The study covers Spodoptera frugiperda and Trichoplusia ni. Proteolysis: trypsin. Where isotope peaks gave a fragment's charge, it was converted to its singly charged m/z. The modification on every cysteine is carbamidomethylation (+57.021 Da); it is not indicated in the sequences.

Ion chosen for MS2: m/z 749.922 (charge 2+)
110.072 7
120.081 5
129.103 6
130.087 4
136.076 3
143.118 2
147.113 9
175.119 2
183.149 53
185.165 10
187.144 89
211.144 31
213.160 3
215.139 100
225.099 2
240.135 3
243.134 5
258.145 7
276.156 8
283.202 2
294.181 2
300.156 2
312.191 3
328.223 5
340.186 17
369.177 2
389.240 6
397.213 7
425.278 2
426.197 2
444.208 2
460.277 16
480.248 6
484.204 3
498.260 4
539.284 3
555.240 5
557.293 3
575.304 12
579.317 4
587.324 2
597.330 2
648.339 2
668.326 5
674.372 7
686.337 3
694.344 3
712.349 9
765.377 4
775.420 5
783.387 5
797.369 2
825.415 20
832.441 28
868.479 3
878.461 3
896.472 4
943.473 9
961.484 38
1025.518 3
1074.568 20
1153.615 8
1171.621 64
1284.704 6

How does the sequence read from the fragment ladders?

Charge 2+ and m/z 749.922 put the neutral mass of the precursor at 1497.829 Da.

The y ladder begins at 19.018 (water plus a proton) and is read from the C-terminus:
y1 147.113: +128.095 = K
y2 276.156: +129.043 = E
y3 389.240: +113.084 = L/I
y4 460.277: +71.037 = A
y5 575.304: +115.027 = D
y6 674.372: +99.068 = V
y7 775.420: +101.048 = T
y8 832.441: +57.021 = G
y9 961.484: +129.043 = E
y10 1074.568: +113.084 = L/I
y11 1171.621: +97.053 = P
y12 1284.704: +113.083 = L/I
From the final y ion to the whole peptide (MH+): 214.13 = a gap that could be L/I + T

b series read N-terminus first; origin at a proton (1.007):
b2 215.139: +214.132 = a gap that could be L/I + T
b3 328.223: +113.084 = L/I
b4 425.278: +97.055 = P

That gives [gap 214.132]LPLEGTVDALEK; these steps do not settle the rest. L is written for L/I.

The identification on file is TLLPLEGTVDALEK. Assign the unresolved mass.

TL accounts for the 214.132 gap (calc. 214.132).
The whole peptide comes to 1497.829 Da, against 1497.829 measured.

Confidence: very high
Fragment assignments: 129.103 (y1-H2O), 130.087 (y1-NH3), 147.113 (y1), 183.149 (internal LP-CO), 187.144 (a2), 211.144 (internal LP), 215.139 (b2), 243.134 (internal LE), 258.145 (y2-H2O), 276.156 (y2), 300.156 (internal LEG), 328.223 (b3), 340.186 (internal PLE), 389.240 (y3), 425.278 (b4), 460.277 (y4), 498.260 (internal PLEGT), 557.293 (y5-H2O), 575.304 (y5), 674.372 (y6), 775.420 (y7), 832.441 (y8), 943.473 (y9-H2O), 961.484 (y9), 1074.568 (y10), 1153.615 (y11-H2O), 1171.621 (y11), 1284.704 (y12)